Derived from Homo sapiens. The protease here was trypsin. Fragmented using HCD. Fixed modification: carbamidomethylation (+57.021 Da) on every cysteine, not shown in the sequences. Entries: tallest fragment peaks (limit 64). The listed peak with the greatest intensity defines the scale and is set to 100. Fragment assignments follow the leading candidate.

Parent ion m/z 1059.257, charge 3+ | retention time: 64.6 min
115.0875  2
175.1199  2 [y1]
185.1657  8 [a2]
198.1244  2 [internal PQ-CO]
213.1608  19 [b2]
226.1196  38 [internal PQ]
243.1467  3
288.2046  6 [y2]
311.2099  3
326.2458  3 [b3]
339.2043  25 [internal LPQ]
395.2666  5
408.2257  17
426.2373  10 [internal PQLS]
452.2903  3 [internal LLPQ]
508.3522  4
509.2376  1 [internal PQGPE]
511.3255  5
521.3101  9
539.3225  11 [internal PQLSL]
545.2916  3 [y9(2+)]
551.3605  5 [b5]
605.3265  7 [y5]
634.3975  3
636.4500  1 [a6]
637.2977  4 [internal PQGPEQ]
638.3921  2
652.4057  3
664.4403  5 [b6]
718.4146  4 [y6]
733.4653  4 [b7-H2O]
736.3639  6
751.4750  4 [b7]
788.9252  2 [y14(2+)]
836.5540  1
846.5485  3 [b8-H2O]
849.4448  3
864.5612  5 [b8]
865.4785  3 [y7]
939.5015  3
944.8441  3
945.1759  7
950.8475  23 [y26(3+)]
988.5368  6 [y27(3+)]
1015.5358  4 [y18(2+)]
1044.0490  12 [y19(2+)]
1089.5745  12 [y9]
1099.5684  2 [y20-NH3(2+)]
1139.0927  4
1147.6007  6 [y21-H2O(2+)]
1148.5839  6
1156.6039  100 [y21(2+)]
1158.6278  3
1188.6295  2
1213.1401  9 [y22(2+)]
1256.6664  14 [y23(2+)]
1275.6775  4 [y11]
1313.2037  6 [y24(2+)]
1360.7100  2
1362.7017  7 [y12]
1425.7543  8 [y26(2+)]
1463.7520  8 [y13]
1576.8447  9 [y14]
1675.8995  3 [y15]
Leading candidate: VLLPQLSLPQGPEQVLTSSVHSFLSTELR - firm, 99%
PTMs: none; Calculated monoisotopic mass: 3174.7289 Da; Intensity explained: 81%; Backbone bonds with an ion: 19 of 28; Protein match: KN motif and ankyrin repeat domain-containing protein 4 (KANK4, Q5T7N3); Residues: 472-500; Organism: Homo sapiens; Stretches of unproven order: V1-L2, P4-Q5, P9-Q10, P12-Q14, S19-V20, H21-S22, S25-E27